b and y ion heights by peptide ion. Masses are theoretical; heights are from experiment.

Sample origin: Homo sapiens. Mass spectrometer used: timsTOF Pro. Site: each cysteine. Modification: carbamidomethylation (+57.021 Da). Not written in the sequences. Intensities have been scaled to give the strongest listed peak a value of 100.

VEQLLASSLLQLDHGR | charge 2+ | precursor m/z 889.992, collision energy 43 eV
357.1768 <64> (b3) | 369.1993 <85> (y3) | 470.2609 <74> (b4) | 583.3450 <100> (b5) |
597.3104 <50> (y5) | 654.3821 <73> (b6) | 725.3689 <65> (y6) | 838.4530 <63> (y7) |
941.5302 <91> (b9) | 951.5370 <10> (y8) | 1038.5691 <58> (y9) | 1125.6011 <55> (y10) |
1196.6382 <39> (y11) | 1309.7223 <68> (y12)

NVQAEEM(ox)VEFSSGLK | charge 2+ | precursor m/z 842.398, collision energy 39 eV
214.1186 <35> (b2) | 342.1772 <64> (b3) | 404.2504 <40> (y4) | 413.2143 <100> (b4) |
491.2824 <32> (y5) | 542.2569 <25> (b5) | 638.3508 <26> (y6) | 671.2995 <48> (b6) |
767.3934 <36> (y7) | 818.3349 <18> (b7) | 866.4618 <30> (y8) | 917.4033 <36> (b8) |
1013.4972 <36> (y9) | 1142.5398 <36> (y10) | 1271.5824 <19> (y11) | 1342.6195 <27> (y12) |
1470.6781 <27> (y13)

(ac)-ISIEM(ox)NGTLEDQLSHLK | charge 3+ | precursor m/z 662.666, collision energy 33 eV
397.2558 <42> (y3) | 420.7323 <91> (y7²⁺) | 484.2878 <92> (y4) | 485.2536 <100> (y8²⁺) |
541.7957 <89> (y9²⁺) | 592.3195 <92> (y10²⁺) | 597.3719 <41> (y5) | 620.8303 <95> (y11²⁺) |
725.4304 <56> (y6) | 840.4574 <85> (y7) | 969.5000 <64> (y8) | 1082.5841 <42> (y9) |
1183.6317 <50> (y10) | 1240.6532 <37> (y11)

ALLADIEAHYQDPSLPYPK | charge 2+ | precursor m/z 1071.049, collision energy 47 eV
484.2766 <100> (b5) | 504.2816 <98> (y4) | 704.3978 <61> (y6) | 797.4404 <28> (b8) |
801.4505 <40> (y7) | 916.4775 <48> (y8) | 1044.5360 <66> (y9) | 1340.6481 <33> (b12)

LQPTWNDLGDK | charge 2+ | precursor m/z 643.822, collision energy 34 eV
547.2722 <75> (y5) | 661.3151 <54> (y6) | 740.3726 <58> (b6) | 847.3945 <35> (y7) |
1045.4949 <100> (y9)